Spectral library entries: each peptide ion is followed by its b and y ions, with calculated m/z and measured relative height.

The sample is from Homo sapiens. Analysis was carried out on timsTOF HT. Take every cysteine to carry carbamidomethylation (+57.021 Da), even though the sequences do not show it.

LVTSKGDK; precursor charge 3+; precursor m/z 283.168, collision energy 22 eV
262.140 545 y2+
319.161 649 y3+
447.256 895 y4+
534.288 908 y5+
635.336 999 y6+

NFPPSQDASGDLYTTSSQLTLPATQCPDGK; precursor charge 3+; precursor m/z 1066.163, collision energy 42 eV
416.214 617 y4+
543.256 510 b5+
576.245 563 y5+
671.315 999 b6+
704.303 691 y6+
805.351 489 y7+
973.441 723 y9+
1086.525 393 y10+
1187.573 414 y11+
1468.185 638 y28++

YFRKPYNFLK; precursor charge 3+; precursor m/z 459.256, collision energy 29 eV
521.308 999 y4+
595.335 734 b4+
606.848 693 y9++
684.372 795 y5+
855.451 877 b6+
909.519 734 y7+
969.494 510 b7+